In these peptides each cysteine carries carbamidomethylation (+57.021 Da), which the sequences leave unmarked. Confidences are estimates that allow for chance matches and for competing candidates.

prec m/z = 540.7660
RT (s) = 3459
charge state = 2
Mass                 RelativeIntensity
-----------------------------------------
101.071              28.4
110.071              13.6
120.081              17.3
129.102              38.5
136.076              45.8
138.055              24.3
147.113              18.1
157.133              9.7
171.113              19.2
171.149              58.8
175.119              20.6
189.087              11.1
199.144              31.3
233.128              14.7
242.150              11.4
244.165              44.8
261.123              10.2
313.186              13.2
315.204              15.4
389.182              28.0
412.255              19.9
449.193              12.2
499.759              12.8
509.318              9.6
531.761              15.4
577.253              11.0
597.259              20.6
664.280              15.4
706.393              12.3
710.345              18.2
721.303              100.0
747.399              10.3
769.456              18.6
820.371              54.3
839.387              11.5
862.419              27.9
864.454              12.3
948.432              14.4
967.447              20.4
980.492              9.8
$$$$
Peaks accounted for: 136.08 imm Y; 171.11 b2; 175.12 y1; 242.15 b3; 531.76 p-H2O 2+; 597.26 y5; 710.35 y6; 839.39 y7; 967.45 y9
Proposed peptide: LGAEISDGYR
ID confidence: 90%
Modified residues: none | Molecular formula: C46H73N13O17 | Theoretical neutral mass: 1079.5247 Da | Precursor neutral mass: 1079.517 Da | Order not fixed by the main ion series: S6-Y9
Probably co-isolated: VVAAAPYQVGSQNCR/3 at m/z 540.60, with 199.14 b2; 412.26 b5; 449.19 y3; 577.25 y4; 664.28 y5; 721.30 y6; 820.37 y7; 948.43 y8

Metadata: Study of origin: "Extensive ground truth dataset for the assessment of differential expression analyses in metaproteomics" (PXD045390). Cleaved with trypsin. The instrument was Orbitrap Exploris 480, and the fragmentation method was HCD.